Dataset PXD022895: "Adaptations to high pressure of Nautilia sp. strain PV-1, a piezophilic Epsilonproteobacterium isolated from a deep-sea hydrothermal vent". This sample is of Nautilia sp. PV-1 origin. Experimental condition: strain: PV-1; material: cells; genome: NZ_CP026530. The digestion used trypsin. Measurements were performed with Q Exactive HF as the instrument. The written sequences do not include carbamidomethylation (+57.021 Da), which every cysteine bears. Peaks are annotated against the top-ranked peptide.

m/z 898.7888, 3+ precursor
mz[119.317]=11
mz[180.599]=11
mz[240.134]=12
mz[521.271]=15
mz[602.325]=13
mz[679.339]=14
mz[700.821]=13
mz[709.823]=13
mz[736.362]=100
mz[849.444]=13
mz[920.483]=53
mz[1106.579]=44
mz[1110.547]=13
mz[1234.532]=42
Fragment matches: 736.362: y_8; 920.483: y_10; 1106.579: y_12; 1234.532: b_11; 521.271: y_5; 679.339: y_7; 602.325: b_6; 849.444: y_9
Match: VGGQFIQMEDEIAGISVALGASMSGVK - strong, 90%
Chemical formula: C116H192N30O39S2; Error: +1.5 ppm; Explained intensity: 80%; Bonds covered: 8 of 26; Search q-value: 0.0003; Protein match: OorA subunit of 2-oxoglutarate:acceptor oxidoreductase (NAMH_1228, B9L5I3); Residues: 47-73; Measured neutral mass: 2693.345 Da; Residues whose order the peaks leave open: V1-I6, Q7-E11, I12-I15, S16-V17, A21-S22, M23-K27